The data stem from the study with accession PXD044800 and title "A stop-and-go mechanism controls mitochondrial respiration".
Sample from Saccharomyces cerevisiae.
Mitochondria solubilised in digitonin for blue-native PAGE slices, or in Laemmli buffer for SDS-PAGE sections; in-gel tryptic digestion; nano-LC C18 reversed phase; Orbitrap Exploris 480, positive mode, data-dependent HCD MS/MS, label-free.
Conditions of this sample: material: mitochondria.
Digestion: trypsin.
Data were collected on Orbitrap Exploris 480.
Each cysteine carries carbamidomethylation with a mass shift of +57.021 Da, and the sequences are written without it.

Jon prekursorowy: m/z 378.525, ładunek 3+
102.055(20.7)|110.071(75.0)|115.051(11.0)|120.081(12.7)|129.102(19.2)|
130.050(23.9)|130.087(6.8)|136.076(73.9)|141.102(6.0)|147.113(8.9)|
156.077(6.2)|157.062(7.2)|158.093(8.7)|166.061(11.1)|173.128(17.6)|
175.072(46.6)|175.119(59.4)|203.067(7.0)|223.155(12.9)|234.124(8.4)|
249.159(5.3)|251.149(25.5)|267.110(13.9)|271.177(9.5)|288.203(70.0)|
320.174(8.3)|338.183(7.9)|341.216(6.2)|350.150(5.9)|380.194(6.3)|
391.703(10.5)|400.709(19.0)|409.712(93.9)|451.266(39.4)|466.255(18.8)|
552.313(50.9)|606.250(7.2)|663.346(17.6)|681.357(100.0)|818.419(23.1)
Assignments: E immonium at 102.06 | H immonium at 110.07 | Y immonium at 136.08 | y1-NH3 at 158.09 | a2 at 175.07 | y1 at 175.12 | b2 at 203.07 | internal-LH-CO at 223.16 | internal-LH at 251.15 | internal-HE at 267.11 | y2-NH3 at 271.18 | y2 at 288.20 | internal-SLH-H2O at 320.17 | internal-SLH at 338.18 | internal-LHE at 380.19 | y6-H2O^2 at 400.71 | y6^2 at 409.71 | y3 at 451.27 | y7^2 at 466.26 | y4 at 552.31 | y5-H2O at 663.35 | y5 at 681.36 | y6 at 818.42
Candidates:
  DSLHETYIR (firm, 99%)
Modifications: none
Theoretical neutral mass: 1132.5513 Da
Bonds covered: 7 of 8
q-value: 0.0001
Protein's organism: Saccharomyces cerevisiae
Order taken from the database: D1-S2